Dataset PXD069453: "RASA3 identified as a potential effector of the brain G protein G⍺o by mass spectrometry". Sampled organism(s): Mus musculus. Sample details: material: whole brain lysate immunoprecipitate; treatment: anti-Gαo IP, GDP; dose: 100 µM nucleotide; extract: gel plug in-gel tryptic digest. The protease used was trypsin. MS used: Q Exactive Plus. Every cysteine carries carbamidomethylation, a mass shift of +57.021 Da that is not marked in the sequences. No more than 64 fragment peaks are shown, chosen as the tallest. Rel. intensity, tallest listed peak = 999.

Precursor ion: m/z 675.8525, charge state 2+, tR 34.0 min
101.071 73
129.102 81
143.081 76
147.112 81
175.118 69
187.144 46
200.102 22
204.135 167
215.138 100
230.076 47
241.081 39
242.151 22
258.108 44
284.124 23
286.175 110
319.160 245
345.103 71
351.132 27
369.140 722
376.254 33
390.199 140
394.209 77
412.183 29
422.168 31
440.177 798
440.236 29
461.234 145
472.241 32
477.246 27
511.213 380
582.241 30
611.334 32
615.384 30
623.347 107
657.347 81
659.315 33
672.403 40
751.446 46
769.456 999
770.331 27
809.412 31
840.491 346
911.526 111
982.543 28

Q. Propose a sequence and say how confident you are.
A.
#1 [-17.0265]-QEQAAAPGPAATKK: almost certain

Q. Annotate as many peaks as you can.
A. 147.112 = y1, 376.254 = y3, 615.384 = y6, 672.403 = y7, 769.456 = y8, 840.491 = y9, 911.526 = y10, 241.081 = b2, 369.140 = b3, 440.177 = b4, 511.213 = b5, 129.102 = y1-H2O, 751.446 = y8-H2O, 611.334 = y13-H2O 2+, 351.132 = b3-H2O, 422.168 = b4-H2O, 412.183 = a4, 143.081 = int AA, 200.102 = int QA, 258.108 = int EQ, 394.209 = int PGPAA, 101.071 = imm. Q

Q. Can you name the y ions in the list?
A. y1, y3, y6, y7, y8, y9 and y10.

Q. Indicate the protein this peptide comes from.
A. Cell cycle exit and neuronal differentiation protein 1 (Cend1, Q9JKC6), residues 49 to 62.

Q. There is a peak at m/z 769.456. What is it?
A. Ion: y8. m/z: 769.456. Corresponds to the last 8 residues (PGPAATKK), charge 1+.